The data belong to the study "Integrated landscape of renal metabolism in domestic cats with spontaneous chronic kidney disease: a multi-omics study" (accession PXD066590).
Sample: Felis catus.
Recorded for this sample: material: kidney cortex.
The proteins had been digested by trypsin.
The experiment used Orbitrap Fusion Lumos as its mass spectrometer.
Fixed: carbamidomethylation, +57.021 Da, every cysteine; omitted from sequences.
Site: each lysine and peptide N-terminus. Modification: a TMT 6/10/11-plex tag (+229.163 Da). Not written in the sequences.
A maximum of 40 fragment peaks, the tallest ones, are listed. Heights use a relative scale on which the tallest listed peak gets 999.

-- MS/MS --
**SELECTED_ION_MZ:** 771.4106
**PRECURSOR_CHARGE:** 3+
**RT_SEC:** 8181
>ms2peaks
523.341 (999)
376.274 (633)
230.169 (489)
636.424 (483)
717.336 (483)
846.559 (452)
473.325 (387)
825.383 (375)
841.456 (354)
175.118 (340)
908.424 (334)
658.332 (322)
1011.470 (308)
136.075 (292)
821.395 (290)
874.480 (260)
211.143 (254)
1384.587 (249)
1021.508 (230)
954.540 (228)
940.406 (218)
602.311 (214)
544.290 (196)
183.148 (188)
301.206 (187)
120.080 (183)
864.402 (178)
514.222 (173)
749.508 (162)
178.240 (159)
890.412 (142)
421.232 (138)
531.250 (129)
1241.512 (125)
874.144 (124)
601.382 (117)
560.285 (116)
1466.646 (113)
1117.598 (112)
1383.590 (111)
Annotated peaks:
  376.274 y1 +K
  523.341 y2 +F
  636.424 y3 +I
  749.508 y4 +L
  846.559 y5 +P
  544.290 b3 +DQA
  658.332 b4 +N
  821.395 b5 +Y
  908.424 b6 +S
  1021.508 b7 +L
  1466.646 b11
  890.412 b6-H2O
  183.148 internal PL-CO
  211.143 internal PL
  120.080 imm F
  136.075 imm Y
  230.169 whole tag
Best match: DQANYSLNTDDPLIFK, confident
Modifications: only the fixed ones | Monoisotopic mass: 2311.2102 Da | Bond coverage: 10 of 15 | Protein: Adenosine deaminase (ADA, A0ABI7YI20) | Protein positions: 286-301 | Organism: Felis catus
Probable second peptide in the scan: AWDDFFPGSDR [z=2] - y1 175.118, y5 531.250, b3 602.311, b4 717.336, y7 825.383, b5 864.402, y8 940.406, b6 1011.470, y10 1241.512